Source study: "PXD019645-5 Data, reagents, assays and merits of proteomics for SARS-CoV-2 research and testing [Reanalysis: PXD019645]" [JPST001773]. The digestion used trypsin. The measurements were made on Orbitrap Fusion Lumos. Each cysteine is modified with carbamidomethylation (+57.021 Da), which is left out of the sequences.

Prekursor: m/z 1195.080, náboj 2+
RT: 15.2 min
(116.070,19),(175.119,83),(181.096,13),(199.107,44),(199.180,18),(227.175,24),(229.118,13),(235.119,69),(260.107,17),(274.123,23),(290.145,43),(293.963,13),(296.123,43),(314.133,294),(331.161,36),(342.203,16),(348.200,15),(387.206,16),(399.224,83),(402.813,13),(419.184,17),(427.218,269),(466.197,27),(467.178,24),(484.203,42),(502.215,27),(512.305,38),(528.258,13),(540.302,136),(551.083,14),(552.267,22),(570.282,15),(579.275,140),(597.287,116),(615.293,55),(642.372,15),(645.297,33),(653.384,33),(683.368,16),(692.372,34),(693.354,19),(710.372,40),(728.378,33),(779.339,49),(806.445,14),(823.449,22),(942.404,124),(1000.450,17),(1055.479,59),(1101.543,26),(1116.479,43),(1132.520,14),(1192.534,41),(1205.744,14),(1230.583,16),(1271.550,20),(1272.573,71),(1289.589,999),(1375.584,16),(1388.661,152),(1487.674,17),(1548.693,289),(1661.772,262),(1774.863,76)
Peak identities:
1289.589,y10
314.133,internal-PTD
1548.693,y12
427.218,internal-PTDL
1661.772,y13
1388.661,y11
540.302,internal-PTDLI
942.404,y7
597.287,b6-H2O
175.119,y1
1774.863,y14
1272.573,y10-NH3
235.119,internal-PH
1055.479,y8
615.293,b6
779.339,y6
199.107,internal-TP
290.145,y2
296.123,internal-PTD-H2O
484.203,b5-H2O
1192.534,y9
710.372,b7-H2O
653.384,internal-PTDLIL
728.378,b7
645.297,y10^2
502.215,b5
227.175,internal-LI
274.123,internal-LC
823.449,b8-H2O
199.180,internal-LI-CO
419.184,y3
260.107,internal-CV
387.206,internal-ILC
342.203,internal-DLI
348.200,internal-PHL
229.118,internal-DL
181.096,internal-TP-H2O
Sequences that fit:
1) STPTDLILCVPHLYSCLEDR | almost certain
Calculated mass: 2388.1454 Da
Explained intensity: 83%
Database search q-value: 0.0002
Precursor neutral mass: 2388.145 Da